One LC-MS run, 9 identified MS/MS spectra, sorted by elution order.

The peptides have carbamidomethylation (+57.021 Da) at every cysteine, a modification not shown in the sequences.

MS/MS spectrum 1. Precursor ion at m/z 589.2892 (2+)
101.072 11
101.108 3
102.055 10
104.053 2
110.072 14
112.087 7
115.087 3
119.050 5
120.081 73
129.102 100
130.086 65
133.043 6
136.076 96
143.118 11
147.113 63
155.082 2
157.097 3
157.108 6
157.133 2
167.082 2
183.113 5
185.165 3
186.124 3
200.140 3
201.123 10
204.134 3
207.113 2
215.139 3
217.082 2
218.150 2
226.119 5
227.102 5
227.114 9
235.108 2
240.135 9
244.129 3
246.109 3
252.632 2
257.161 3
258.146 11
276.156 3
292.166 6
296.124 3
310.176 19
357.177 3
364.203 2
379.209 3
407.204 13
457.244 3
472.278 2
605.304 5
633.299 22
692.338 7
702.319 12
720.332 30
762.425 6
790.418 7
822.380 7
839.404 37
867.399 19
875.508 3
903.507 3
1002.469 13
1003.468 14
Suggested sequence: RSYPESFYK with an M+1 precursor, probability 99%
PTMs: none
Elemental formula: C55H77N13O16
Share of listed intensity explained: 75%
Explained peaks:
101.108: immonium K
102.055: immonium E
112.087: immonium R-NH3
120.081: immonium F
129.102: y1-H2O
130.086: y1-NH3
136.076: immonium Y
147.113: y1
207.113: int(SF-CO)
217.082: int(ES)
227.102: int(PE)
227.114: b2-NH3
235.108: int(SF)
252.632: b4(2+)
292.166: y2-H2O
310.176: y2
379.209: a3
407.204: b3
457.244: y3
605.304: a5
633.299: b5
692.338: a6
702.319: b6-H2O
720.332: b6
839.404: a7
867.399: b7

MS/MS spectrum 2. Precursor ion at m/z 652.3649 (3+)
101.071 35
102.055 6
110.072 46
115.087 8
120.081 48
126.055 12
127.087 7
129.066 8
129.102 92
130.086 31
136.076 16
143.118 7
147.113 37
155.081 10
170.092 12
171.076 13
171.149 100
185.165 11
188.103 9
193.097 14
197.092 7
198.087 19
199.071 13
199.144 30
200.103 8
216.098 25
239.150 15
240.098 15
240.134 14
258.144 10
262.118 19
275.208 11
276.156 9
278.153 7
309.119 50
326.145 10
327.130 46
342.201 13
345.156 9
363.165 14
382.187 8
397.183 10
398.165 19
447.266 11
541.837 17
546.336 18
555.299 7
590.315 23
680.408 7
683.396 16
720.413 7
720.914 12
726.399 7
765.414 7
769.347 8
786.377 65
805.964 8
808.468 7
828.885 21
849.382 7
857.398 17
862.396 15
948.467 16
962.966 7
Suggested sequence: QSQAVIEDARLPLEQKK with an M+2 precursor, probability 90%
PTMs: none
Elemental formula: C84H145N25O28
Share of listed intensity explained: 35%
Explained peaks:
101.071: a1
102.055: immonium E
129.102: y1-H2O
130.086: y1-NH3
147.113: y1
188.103: a2
198.087: b2-H2O
199.071: b2-NH3
216.098: b2
258.144: y4-NH3(2+)
275.208: y2
326.145: b3-H2O
327.130: b3-NH3
342.201: int(VIE)
397.183: b4-H2O
398.165: b4-NH3
541.837: y9(2+)
720.413: y12(2+)
720.914: y12(2+) M+1

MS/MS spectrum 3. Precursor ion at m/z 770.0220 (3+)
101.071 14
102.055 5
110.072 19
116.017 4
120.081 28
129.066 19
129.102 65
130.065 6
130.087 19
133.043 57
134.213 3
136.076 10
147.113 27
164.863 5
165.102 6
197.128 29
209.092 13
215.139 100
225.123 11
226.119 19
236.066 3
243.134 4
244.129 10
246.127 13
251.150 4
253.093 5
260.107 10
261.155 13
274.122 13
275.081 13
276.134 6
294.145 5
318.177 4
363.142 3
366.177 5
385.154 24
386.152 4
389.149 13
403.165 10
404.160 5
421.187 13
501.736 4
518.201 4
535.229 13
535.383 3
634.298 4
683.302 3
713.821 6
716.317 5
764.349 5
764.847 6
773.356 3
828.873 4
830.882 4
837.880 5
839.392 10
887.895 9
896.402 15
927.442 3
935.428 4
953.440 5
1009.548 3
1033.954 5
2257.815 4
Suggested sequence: EICLDHLYRGCQQVNCNK with an M+1 precursor, probability 99%
PTMs: only the fixed ones
Elemental formula: C94H151N31O31S3
Share of listed intensity explained: 71%
Explained peaks:
101.071: immonium Q
102.055: a1
110.072: immonium H
129.102: y1-H2O
130.087: y1-NH3
133.043: immonium C(cam)
136.076: immonium Y
147.113: y1
215.139: a2
225.123: b2-H2O
243.134: b2
244.129: y2-NH3
246.127: int(IC-CO)
251.150: int(HL)
253.093: int(DH)
261.155: y2
274.122: int(IC)
275.081: int(NC)
366.177: int(LDH)
385.154: b3-H2O
389.149: int(CLD)
403.165: b3
404.160: y3-NH3
421.187: y3
518.201: y4-NH3
535.229: y4
634.298: y5
713.821: y11(2+)
764.349: b12-H2O(2+)
764.847: b12-H2O(2+) M+1
773.356: b12(2+)
828.873: b13-NH3(2+)
887.895: y14-NH3(2+)
896.402: y14(2+)
935.428: b15-NH3(2+)

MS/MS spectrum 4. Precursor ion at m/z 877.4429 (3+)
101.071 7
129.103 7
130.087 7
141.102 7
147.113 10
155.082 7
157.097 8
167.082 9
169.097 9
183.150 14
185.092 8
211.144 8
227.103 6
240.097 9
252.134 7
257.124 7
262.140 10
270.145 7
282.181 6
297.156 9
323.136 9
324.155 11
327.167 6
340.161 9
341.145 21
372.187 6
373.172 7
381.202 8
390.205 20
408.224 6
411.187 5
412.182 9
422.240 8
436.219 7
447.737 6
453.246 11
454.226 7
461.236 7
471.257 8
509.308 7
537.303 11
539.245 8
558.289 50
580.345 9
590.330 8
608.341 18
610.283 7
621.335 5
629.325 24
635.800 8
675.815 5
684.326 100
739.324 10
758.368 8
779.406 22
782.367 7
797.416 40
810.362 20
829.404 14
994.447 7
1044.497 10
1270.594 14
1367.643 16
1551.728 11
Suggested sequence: QQTLPATGPLAPSPPESQAEAPAQDK with an M+1 precursor, probability 99%
PTMs: none
Elemental formula: C113H181N31O41
Share of listed intensity explained: 80%
Explained peaks:
101.071: a1
129.103: y1-H2O
130.087: y1-NH3
141.102: int(PA-CO)
147.113: y1
155.082: int(GP)
157.097: int(PS-CO)
167.082: int(PS-H2O)
169.097: int(PA)
183.150: int(LP-CO)
185.092: int(PS)
211.144: int(LP)
227.103: int(PE)
240.097: b2-NH3
252.134: int(PAT-H2O)
257.124: b2
262.140: y2
270.145: int(PAT)
282.181: int(LPA)
297.156: int(PAQ)
324.155: int(PPE)
327.167: int(PATG)
340.161: b3-H2O
341.145: b3-NH3
372.187: y3-H2O
373.172: y3-NH3
411.187: int(SPPE)
412.182: int(PAQD)
453.246: b4-H2O
454.226: b4-NH3
461.236: y4
471.257: b4
537.303: int(PATGPL)
539.245: int(PPESQ)
558.289: y5
610.283: int(PPESQA)
621.335: b6-H2O
629.325: y6
635.800: y12(2+)
675.815: y13-NH3(2+)
684.326: y13(2+)
758.368: y7
779.406: b8-H2O
797.416: b8
829.404: y8
1044.497: y10
1270.594: y12
1367.643: y13
1551.728: y15

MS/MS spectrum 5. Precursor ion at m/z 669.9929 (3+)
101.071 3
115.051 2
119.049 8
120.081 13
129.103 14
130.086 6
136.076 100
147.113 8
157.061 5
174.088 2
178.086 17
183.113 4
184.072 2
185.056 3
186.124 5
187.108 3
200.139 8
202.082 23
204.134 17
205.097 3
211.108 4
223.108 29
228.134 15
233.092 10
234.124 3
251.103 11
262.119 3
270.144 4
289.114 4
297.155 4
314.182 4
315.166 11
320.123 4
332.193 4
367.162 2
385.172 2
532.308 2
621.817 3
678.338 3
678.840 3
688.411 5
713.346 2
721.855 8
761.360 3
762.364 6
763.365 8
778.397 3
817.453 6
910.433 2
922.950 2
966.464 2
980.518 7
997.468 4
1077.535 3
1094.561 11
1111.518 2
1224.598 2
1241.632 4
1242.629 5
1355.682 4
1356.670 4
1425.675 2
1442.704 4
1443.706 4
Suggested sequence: YSSNLSNFNYERSLQGK with an M+1 precursor, probability 99%
PTMs: none
Elemental formula: C87H131N25O30
Share of listed intensity explained: 80%
Explained peaks:
101.071: immonium Q
120.081: immonium F
129.103: y1-H2O
130.086: y1-NH3
136.076: immonium Y
147.113: y1
174.088: int(SN-CO)
184.072: int(SN-H2O)
186.124: y2-H2O
187.108: y2-NH3
200.139: int(NL-CO)
202.082: int(SN)
204.134: y2
223.108: a2
228.134: int(NL)
233.092: b2-H2O
234.124: int(NF-CO)
251.103: b2
262.119: int(NF)
289.114: int(SSN)
314.182: y3-H2O
315.166: y3-NH3
320.123: b3-H2O
332.193: y3
532.308: y5
678.338: y11(2+)
678.840: y11(2+) M+1
688.411: y6
713.346: y12-NH3(2+)
721.855: y12(2+)
778.397: y13(2+)
817.453: y7
980.518: y8
1077.535: y9-NH3
1094.561: y9
1224.598: y10-NH3
1241.632: y10
1242.629: y10 M+1
1355.682: y11
1425.675: y12-NH3
1442.704: y12
1443.706: y12 M+1

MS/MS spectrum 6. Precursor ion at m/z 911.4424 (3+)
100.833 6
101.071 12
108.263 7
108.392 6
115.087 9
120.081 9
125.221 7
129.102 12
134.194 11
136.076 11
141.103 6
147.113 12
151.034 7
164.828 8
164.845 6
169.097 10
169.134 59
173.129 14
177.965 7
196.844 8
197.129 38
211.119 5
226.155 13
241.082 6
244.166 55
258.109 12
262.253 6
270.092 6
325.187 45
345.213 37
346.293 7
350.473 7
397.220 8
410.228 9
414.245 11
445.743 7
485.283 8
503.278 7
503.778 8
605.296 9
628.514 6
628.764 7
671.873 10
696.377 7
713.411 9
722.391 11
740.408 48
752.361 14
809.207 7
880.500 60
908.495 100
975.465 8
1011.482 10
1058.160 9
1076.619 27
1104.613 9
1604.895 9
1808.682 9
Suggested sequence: SLGRAPGTPAPVQEENDSTAFMETPK with an M+2 precursor, probability 90%
PTMs: none
Elemental formula: C116H184N32O42S
Share of listed intensity explained: 76%
Explained peaks:
101.071: immonium Q
120.081: immonium F
129.102: y1-H2O
141.103: int(AP-CO)
147.113: y1
169.097: int(AP)
169.134: int(PV-CO)
173.129: a2
197.129: int(PV)
226.155: y2-H2O
244.166: y2
258.109: int(QE)
325.187: int(PVQ)
345.213: y3
397.220: b4-NH3
410.228: b9-H2O(2+)
414.245: b4
445.743: b10-H2O(2+)
485.283: b5
503.278: b11(2+)
503.778: b11(2+) M+1
605.296: y5
722.391: b8-H2O
740.408: b8
752.361: y6
880.500: a10
908.495: b10
1011.482: y9
1076.619: a12
1104.613: b12

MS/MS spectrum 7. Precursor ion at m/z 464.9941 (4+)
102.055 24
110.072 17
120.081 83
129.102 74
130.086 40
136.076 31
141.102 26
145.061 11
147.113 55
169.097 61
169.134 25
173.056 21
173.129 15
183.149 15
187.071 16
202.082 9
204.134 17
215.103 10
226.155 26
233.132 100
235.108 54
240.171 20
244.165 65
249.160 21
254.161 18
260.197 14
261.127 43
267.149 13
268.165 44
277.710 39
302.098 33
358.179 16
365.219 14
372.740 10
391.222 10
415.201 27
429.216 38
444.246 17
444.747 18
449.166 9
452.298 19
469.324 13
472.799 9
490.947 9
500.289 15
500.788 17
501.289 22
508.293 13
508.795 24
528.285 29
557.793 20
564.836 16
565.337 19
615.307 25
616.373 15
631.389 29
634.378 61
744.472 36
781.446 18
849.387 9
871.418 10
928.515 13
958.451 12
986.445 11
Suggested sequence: M[Oxidation]IPAVVDGEFFPRHPK with an M+1 precursor, probability 99%
PTMs: oxidation on M1
Elemental formula: C86H130N22O22S
Share of listed intensity explained: 54%
Explained peaks:
102.055: immonium E
110.072: immonium H
120.081: immonium F
129.102: y1-H2O
130.086: y1-NH3
147.113: y1
226.155: y2-H2O
233.132: a2
244.165: y2
261.127: b2
268.165: int(PAV)
302.098: int(DGE)
358.179: b3
365.219: b4-CH4SO
391.222: int(PRH)
429.216: b4
449.166: int(DGEF)
500.289: a5
501.289: a5 M+1
528.285: b5
557.793: y9(2+)
615.307: y10(2+)
634.378: y5
781.446: y6
928.515: y7

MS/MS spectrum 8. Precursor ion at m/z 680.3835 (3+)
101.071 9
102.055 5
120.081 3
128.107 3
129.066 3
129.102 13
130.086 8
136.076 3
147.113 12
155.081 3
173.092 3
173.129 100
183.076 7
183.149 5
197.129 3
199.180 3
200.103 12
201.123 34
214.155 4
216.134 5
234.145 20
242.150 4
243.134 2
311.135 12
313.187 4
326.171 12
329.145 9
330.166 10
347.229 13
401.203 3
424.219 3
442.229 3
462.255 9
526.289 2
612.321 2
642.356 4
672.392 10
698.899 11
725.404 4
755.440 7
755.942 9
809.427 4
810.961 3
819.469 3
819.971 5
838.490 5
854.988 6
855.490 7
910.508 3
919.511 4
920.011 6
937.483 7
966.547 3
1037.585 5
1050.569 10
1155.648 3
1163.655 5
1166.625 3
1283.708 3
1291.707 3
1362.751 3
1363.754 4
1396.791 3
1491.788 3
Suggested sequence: SLEAQIIQARAGQPIDLSK with an M+1 precursor, probability 99%
PTMs: none
Elemental formula: C88H152N26O29
Share of listed intensity explained: 77%
Explained peaks:
101.071: immonium Q
102.055: immonium E
129.066: int(AG)
129.102: y1-H2O
130.086: y1-NH3
147.113: y1
173.129: a2
200.103: int(AQ)
201.123: b2
214.155: int(QI-CO)
216.134: y2-H2O
234.145: y2
242.150: int(QI)
243.134: int(LE)
311.135: int(EAQ-H2O)
313.187: int(AQI)
326.171: int(PID)
329.145: int(EAQ)
330.166: b3
347.229: y3
401.203: b4
442.229: int(LEAQ)
462.255: y4
526.289: int(PIDLS)
672.392: y6
698.899: y13(2+)
810.961: y15-NH3(2+)
819.469: y15(2+)
819.971: y15(2+) M+1
854.988: y16(2+)
855.490: y16(2+) M+1
910.508: y9-H2O
919.511: y17(2+)
920.011: y17(2+) M+1
1155.648: y11
1163.655: b11-H2O
1283.708: y12
1396.791: y13

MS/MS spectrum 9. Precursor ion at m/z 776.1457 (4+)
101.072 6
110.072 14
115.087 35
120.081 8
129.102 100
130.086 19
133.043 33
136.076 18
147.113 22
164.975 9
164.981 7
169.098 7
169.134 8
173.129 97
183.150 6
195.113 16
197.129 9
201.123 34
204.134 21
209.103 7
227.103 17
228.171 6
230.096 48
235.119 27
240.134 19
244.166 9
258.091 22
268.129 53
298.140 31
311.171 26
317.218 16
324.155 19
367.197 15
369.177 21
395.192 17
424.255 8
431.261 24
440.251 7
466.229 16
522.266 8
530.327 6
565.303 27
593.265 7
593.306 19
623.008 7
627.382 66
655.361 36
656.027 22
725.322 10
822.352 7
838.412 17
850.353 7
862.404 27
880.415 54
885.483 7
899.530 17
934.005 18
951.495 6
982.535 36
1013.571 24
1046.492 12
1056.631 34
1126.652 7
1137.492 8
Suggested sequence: SLSPHAGTEPCPPEAAVCLLNGSKPVNLGK with an M+1 precursor, probability 99%
PTMs: only the fixed ones
Elemental formula: C133H218N38O43S2
Share of listed intensity explained: 76%
Explained peaks:
110.072: immonium H
129.102: y1-H2O
130.086: y1-NH3
133.043: immonium C(cam)
147.113: y1
169.134: int(PV-CO)
173.129: a2
195.113: int(PP)
197.129: int(PV)
201.123: b2
204.134: y2
209.103: int(HA)
227.103: int(EP)
230.096: int(PC-CO)
235.119: int(PH)
258.091: int(PC)
298.140: int(PEA)
311.171: int(PVN)
317.218: y3
324.155: int(PPE)
367.197: b4-H2O
369.177: int(PEAA)
395.192: int(PPEA)
424.255: int(PVNL)
431.261: y4
466.229: int(PPEAA)
522.266: b5
530.327: y5
593.265: int(PHAGTE)
593.306: b6
623.008: y18(3+)
627.382: y6
655.361: y19(3+)
862.404: b9-H2O
880.415: b9
885.483: y17(2+)
899.530: y9
934.005: y18(2+)
982.535: y19(2+)
1013.571: y10
1126.652: y11
1137.492: b11

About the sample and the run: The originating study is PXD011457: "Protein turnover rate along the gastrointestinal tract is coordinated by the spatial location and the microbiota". The biological material was derived from Mus musculus. Enzyme: trypsin. Ions fragmented via HCD.